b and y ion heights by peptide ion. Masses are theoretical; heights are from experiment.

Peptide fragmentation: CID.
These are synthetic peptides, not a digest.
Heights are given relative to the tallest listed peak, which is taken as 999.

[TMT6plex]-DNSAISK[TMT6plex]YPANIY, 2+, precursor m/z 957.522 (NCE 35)
[810.443,999] [b11 2+]
[866.985,649] [b12 2+]
[669.377,260] [b8 2+]
[728.406,230] [y11 2+]
[753.422,200] [b10 2+]
[1337.747,140] [b8]
[587.845,120] [b7 2+]
[730.393,100] [b5]
[1184.651,100] [y8]
[546.272,90] [b3]
[617.309,80] [b4]
[1174.683,80] [b7]
[740.361,60] [y6]
[817.425,60] [b6]
[345.197,50] [b1]
[577.298,40] [y5]
[717.903,30] [b9 2+]
[1097.619,30] [y7]
[1569.847,30] [y12]
[459.240,20] [b2]
[785.427,20] [y12 2+]
[1297.735,20] [y9]
[1368.772,20] [y10]
[1455.804,10] [y11]

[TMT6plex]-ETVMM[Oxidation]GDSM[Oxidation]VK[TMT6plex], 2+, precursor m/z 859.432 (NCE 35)
[1009.453,999] [b7]
[709.412,856] [y4]
[376.276,714] [y1]
[559.329,571] [b3]
[359.213,285] [b1]
[460.260,285] [b2]
[690.369,285] [b4]
[837.405,285] [b5]
[1159.536,285] [y8]
[1342.589,285] [b10]
[1359.652,285] [y10]
[475.344,143] [y2]
[514.751,143] [y7 2+]
[881.460,143] [y6]
[1096.485,143] [b8]
[1258.604,143] [y9]

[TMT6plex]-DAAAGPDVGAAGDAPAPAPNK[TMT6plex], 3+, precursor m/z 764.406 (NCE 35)
[732.904,999] [y14 2+]
[923.551,659] [y7]
[462.279,360] [y7 2+]
[376.276,280] [y1]
[378.234,240] [y5 2+]
[587.371,230] [y3]
[712.383,230] [b6]
[1368.659,220] [b14]
[827.410,180] [b7]
[926.478,170] [b8]
[294.189,150] [y3 2+]
[615.330,130] [b5]
[558.308,120] [b4]
[683.370,120] [y13 2+]
[658.409,110] [y4]
[974.010,110] [y20 2+]
[490.319,100] [y2]
[902.973,100] [y18 2+]
[1054.537,100] [b10]
[416.234,90] [b2]
[938.492,90] [y19 2+]
[654.859,80] [y12 2+]
[826.498,80] [y6]
[994.588,80] [y8]
[329.708,70] [y4 2+]
[497.798,70] [y8 2+]
[1297.622,70] [b13]
[487.271,60] [b3]
[619.341,60] [y11 2+]
[983.500,60] [b9]
[1125.574,60] [b11]
[1536.749,60] [b16]
[790.418,50] [y15 2+]
[345.197,40] [b1]
[838.944,40] [y16 2+]
[867.455,40] [y17 2+]
[555.311,30] [y9 2+]
[1182.595,20] [b12]
[1109.615,10] [y9]
[1166.637,10] [y10]
[1308.711,10] [y12]
[1704.839,10] [b18]

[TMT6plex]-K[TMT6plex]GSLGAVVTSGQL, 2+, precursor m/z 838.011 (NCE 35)
[772.464,999] [b12 2+]
[536.350,430] [b7 2+]
[585.884,430] [b8 2+]
[1170.761,300] [b8]
[636.408,250] [b9 2+]
[1071.693,250] [b7]
[486.816,160] [b6 2+]
[708.435,130] [b11 2+]
[972.624,130] [b6]
[679.924,110] [b10 2+]
[1271.809,80] [b9]
[587.428,60] [b1]
[505.262,40] [y5]
[901.587,40] [b5]
[1415.862,40] [b11]
[604.330,30] [y6]
[731.482,30] [b3]
[844.566,30] [b4]
[703.398,20] [y7]
[944.541,20] [y10]
[644.450,10] [b2]
[1088.595,10] [y12]
[1358.841,10] [b10]

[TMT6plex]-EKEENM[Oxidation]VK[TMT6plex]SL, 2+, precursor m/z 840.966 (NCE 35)
[731.902,999] [b8 2+]
[775.418,999] [b9 2+]
[745.393,500] [b4]
[822.496,500] [y5]

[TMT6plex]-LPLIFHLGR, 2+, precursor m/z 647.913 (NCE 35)
[952.573,999] [y8]
[343.254,400] [b1]
[315.180,190] [y5 2+]
[475.805,100] [b6 2+]
[629.352,90] [y5]
[813.544,80] [b5]
[476.790,50] [y8 2+]
[532.347,50] [b7 2+]
[666.475,50] [b4]
[482.283,30] [y4]
[553.391,30] [b3]
[560.858,30] [b8 2+]
[742.436,30] [y6]
[950.602,30] [b6]
[1120.708,30] [b8]
[345.224,10] [y3]
[855.520,10] [y7]

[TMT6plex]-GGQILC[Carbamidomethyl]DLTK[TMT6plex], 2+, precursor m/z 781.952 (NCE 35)
[973.497,999] [b7]
[590.407,909] [y3]
[978.549,340] [y6]
[585.356,320] [b4]
[472.272,280] [b3]
[698.440,270] [b5]
[865.465,270] [y5]
[376.276,210] [y1]
[705.434,170] [y4]
[477.323,160] [y2]
[1086.582,120] [b8]
[1091.633,120] [y7]
[1187.629,120] [b9]
[858.471,90] [b6]
[344.213,50] [b2]
[1276.713,50] [y9]
[287.192,30] [b1]
[546.320,20] [y7 2+]
[1219.692,20] [y8]
[433.236,10] [y5 2+]

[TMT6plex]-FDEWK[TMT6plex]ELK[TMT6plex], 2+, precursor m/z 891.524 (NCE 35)
[376.276,999] [y1]
[703.408,739] [y7 2+]
[618.402,659] [y3]
[489.360,529] [y2]
[1406.772,460] [b7]
[647.348,380] [b6 2+]
[1161.740,300] [y5]
[1164.645,290] [b5]
[1293.688,260] [b6]
[377.239,240] [b1]
[645.895,230] [y6 2+]
[1405.809,180] [y7]
[807.387,140] [b4]
[492.266,110] [b2]
[1290.782,110] [y6]
[621.308,100] [b3]
[975.660,80] [y4]
[488.334,70] [y4 2+]
[581.373,20] [y5 2+]

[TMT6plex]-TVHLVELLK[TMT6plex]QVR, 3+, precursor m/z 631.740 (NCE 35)
[493.340,999] [y6 2+]
[732.467,928] [y10 2+]
[454.774,904] [b6 2+]
[567.345,833] [b3]
[860.050,833] [b11 2+]
[810.516,642] [b10 2+]
[607.395,571] [y8 2+]
[746.487,500] [b9 2+]
[430.286,476] [b2]
[759.504,476] [y4]
[663.937,380] [y9 2+]
[340.718,357] [b4 2+]
[511.316,357] [b7 2+]
[782.001,357] [y11 2+]
[680.429,309] [b4]
[908.540,285] [b6]
[284.176,238] [b3 2+]
[331.218,238] [b1]
[402.246,214] [y3]
[1114.715,214] [y7]
[390.252,190] [b5 2+]
[872.588,190] [y5]
[557.861,166] [y7 2+]
[1213.783,166] [y8]
[779.498,143] [b5]
[985.672,119] [y6]
[436.798,71] [y5 2+]
[1021.624,71] [b7]
[1134.708,71] [b8]
[274.187,48] [y2]
[380.256,48] [y4 2+]
[1326.867,48] [y9]

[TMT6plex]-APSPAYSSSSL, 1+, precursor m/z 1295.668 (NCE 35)
[995.468,999] [y10]
[811.383,569] [y8]
[816.445,420] [b6]
[1164.573,400] [b10]
[1077.541,300] [b9]
[903.477,250] [b7]
[990.509,240] [b8]
[653.382,190] [b5]
[485.292,170] [b3]
[643.293,80] [y6]
[898.415,40] [y9]

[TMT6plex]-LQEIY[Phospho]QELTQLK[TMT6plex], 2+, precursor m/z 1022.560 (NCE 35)
[600.355,999] [b3]
[718.466,769] [y4]
[376.276,759] [y1]
[1555.761,689] [b10]
[1213.570,669] [b7]
[713.440,639] [b4]
[831.550,609] [y5]
[489.360,579] [y2]
[471.313,539] [b2]
[1326.654,529] [b8]
[1331.681,500] [y8]
[1444.765,490] [y9]
[960.593,480] [y6]
[1668.845,480] [b11]
[617.418,430] [y3]
[956.469,410] [b5]
[1088.651,330] [y7]
[343.254,310] [b1]
[1084.528,270] [b6]
[1427.702,90] [b9]
[666.344,20] [y8 2+]
[851.437,20] [y11 2+]
[1573.808,20] [y10]
[787.407,10] [y10 2+]

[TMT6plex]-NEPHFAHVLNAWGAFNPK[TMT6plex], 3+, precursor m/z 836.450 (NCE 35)
[730.386,999] [b11 2+]
[1018.047,749] [y16 2+]
[473.256,569] [b2]
[862.498,509] [y6]
[694.867,490] [b10 2+]
[887.455,440] [b14 2+]
[1048.578,400] [y7]
[805.477,360] [y5]
[531.770,350] [b7 2+]
[581.304,330] [b8 2+]
[637.846,320] [b9 2+]
[851.936,300] [b13 2+]
[734.440,260] [y4]
[823.425,250] [b12 2+]
[376.276,190] [y1]
[587.371,180] [y3]
[791.938,170] [y12 2+]
[925.473,160] [b6]
[960.989,140] [b15 2+]
[1346.742,140] [y10]
[1119.615,120] [y8]
[463.240,110] [b6 2+]
[854.436,110] [b5]
[1233.658,100] [y9]
[707.367,70] [b4]
[570.308,60] [b3]
[723.409,60] [y11 2+]
[1062.532,60] [b7]
[427.722,40] [b5 2+]
[673.875,40] [y10 2+]
[1066.537,40] [b17 2+]
[344.213,30] [b1]
[560.311,30] [y8 2+]
[617.333,30] [y9 2+]
[969.520,30] [y15 2+]
[1161.600,30] [b8]
[354.187,20] [b4 2+]
[524.792,20] [y7 2+]
[900.991,20] [y14 2+]
[1082.568,20] [y17 2+]
[1274.684,20] [b9]
[431.753,10] [y6 2+]
[1388.727,10] [b10]
[1445.810,10] [y11]

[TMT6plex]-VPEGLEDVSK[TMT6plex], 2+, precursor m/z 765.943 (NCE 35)
[1202.647,999] [y9]
[562.376,440] [y3]
[329.239,390] [b1]
[969.509,290] [b7]
[976.551,220] [y7]
[601.827,190] [y9 2+]
[677.403,160] [y4]
[463.308,140] [y2]
[555.334,110] [b3]
[376.276,80] [y1]
[806.446,80] [y5]
[725.440,60] [b5]
[854.482,60] [b6]
[612.355,30] [b4]
[919.530,30] [y6]
[1068.578,30] [b8]
[1105.594,20] [y8]
[1155.609,20] [b9]